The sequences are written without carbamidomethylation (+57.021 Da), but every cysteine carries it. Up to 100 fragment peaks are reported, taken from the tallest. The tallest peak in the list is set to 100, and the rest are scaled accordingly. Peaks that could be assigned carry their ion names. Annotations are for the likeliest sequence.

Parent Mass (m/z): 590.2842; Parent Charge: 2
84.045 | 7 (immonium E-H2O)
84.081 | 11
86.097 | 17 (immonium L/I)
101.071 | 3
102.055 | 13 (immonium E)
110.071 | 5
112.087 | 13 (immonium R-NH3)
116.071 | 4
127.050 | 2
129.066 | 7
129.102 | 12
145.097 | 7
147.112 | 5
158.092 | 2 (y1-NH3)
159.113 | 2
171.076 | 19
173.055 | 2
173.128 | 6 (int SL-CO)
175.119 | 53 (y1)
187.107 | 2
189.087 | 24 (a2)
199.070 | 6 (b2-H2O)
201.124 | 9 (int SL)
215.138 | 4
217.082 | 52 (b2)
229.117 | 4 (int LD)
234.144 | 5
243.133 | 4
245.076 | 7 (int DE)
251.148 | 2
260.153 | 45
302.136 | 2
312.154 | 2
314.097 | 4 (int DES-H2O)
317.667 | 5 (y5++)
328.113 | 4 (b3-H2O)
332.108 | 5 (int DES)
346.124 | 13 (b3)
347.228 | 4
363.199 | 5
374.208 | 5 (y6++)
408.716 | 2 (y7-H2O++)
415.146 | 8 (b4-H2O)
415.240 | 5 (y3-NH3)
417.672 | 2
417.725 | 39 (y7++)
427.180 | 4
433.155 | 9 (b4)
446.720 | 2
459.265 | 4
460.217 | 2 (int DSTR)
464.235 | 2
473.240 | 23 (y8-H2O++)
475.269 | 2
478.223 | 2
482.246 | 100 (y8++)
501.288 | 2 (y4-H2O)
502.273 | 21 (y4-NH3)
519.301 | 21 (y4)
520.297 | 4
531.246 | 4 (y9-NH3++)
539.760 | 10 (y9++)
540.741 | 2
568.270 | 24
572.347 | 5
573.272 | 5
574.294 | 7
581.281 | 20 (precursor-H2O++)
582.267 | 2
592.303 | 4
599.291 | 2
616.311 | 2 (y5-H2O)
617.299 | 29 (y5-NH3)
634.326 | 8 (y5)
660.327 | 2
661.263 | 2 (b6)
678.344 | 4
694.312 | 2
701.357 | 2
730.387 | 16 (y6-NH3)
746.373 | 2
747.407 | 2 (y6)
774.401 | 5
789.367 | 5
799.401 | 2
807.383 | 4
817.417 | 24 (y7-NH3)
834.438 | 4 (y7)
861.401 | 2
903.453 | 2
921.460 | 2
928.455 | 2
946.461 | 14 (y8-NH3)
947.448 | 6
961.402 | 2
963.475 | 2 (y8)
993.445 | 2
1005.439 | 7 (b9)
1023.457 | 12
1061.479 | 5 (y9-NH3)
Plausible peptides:
* TDESLDSTRR	99%
Modifications: none | Molecular formula: C45H78N16O21 | Monoisotopic mass: 1178.5527 Da | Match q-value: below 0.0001 | Neutral mass: 1178.554 Da | Order taken from the database: S7-R9

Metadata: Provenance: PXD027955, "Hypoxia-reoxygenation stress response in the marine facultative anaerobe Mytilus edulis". The sample was obtained from Mytilus edulis. Sample conditions: material: digestive gland mitochondria; extract: phosphoprotein enrichment; treatment: hypoxia-reoxygenation (10 min anoxia, 15 min reoxygenation). Proteolytic enzyme: trypsin. The spectra were recorded on Q Exactive.